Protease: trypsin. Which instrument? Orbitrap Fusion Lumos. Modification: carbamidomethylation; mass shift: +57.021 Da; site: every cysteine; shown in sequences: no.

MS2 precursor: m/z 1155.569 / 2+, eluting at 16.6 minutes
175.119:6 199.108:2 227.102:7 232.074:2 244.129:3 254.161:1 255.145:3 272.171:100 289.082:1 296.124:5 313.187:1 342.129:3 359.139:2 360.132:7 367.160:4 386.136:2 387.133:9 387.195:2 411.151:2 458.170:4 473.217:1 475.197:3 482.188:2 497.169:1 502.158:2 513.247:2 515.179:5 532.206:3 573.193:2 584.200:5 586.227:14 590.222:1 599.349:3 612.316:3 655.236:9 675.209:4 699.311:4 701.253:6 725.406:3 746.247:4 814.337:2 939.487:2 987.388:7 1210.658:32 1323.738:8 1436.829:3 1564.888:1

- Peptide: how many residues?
  The peptide has 20 residues.

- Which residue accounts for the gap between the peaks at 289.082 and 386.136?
  Observed 97.054, residue mass 97.053, matched to proline (P).

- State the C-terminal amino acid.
  It is arginine (R).

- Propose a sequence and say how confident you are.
  [Acetyl]-MDPECAQLLPALCAVLVDPR
Conf.: secure

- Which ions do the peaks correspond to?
  175.119: y1 | 199.108: PE-CO internal | 227.102: PE internal | 232.074: CA internal | 254.161: y2-H2O | 255.145: y2-NH3 | 272.171: y2 | 289.082: b2 | 313.187: AQL internal | 342.129: DPE internal | 360.132: CAQ internal | 386.136: b3 | 387.133: PEC internal | 387.195: y3 | 458.170: PECA internal | 473.217: CAQL internal | 497.169: b4-H2O | 502.158: DPEC internal | 513.247: PALCA internal | 515.179: b4 | 586.227: PECAQ internal | 599.349: y5 | 612.316: PALCAV internal | 675.209: b5 | 699.311: PECAQL internal | 746.247: b6 | 987.388: b8 | 1210.658: y11 | 1323.738: y12 | 1436.829: y13 | 1564.888: y14

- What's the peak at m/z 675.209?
  It is b5 at m/z 675.209: the first 5 residues (MDPEC), charge 1+.